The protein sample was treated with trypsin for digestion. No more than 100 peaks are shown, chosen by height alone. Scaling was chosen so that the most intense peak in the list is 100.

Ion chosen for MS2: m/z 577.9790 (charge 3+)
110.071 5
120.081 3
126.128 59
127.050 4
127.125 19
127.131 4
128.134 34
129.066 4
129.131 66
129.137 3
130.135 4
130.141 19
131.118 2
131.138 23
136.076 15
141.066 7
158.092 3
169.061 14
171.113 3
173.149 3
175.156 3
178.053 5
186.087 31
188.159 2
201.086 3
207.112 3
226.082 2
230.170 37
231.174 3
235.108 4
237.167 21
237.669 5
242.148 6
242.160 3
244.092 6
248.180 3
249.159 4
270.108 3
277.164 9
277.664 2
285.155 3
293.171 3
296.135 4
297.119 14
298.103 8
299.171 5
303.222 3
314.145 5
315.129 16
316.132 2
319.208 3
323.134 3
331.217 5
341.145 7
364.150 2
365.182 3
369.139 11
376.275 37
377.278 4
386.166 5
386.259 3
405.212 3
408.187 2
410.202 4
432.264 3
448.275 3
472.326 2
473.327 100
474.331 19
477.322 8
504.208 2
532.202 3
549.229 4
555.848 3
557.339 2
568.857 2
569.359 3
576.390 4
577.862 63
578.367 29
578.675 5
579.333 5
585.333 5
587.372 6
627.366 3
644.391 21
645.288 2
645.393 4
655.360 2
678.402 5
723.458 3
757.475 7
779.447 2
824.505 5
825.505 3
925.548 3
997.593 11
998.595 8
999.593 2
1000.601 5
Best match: ANEAYLQGQLGNPK[+229.1629]
Chance of being right: 0.99
Next best: none in contention
Modified residues: a TMT 6/10/11-plex tag on K14 | Theoretical neutral mass: 1730.9154 Da | Intensity explained: 70% | Bonds covered: 9 of 13 | Residues the ladder does not order: A1-N2, L6-Q9
Assigned peaks:
mz,ion
473.327,y2
129.131,reporter
126.128,reporter
376.275,y1
230.170,cleaved tag
128.134,reporter
186.087,b2
131.138,reporter
237.167,y2(2+)
644.391,y4
474.331,y2 iso1
127.125,reporter
130.141,reporter
315.129,b3
136.076,immonium Y
169.061,b2-NH3
297.119,b3-H2O
369.139,b4-NH3
298.103,b3-NH3
757.475,y5
242.148,int LQ
587.372,y3
244.092,int NE
314.145,int QGQ
386.166,b4
299.171,int LQG
237.669,y2(2+) iso1
645.393,y4 iso1
235.108,int AY
127.131,reporter
549.229,b5
377.278,y1 iso1
130.135,reporter
201.086,int EA
532.202,b5-NH3
627.366,y4-NH3
171.113,int LG
158.092,a2
231.174,cleaved tag iso1
569.359,y3-H2O
129.137,reporter
207.112,int AY-CO
405.212,int YLQ
285.155,int LGN
645.288,b6-NH3
364.150,int EAY
226.082,int NE-H2O
316.132,b3 iso1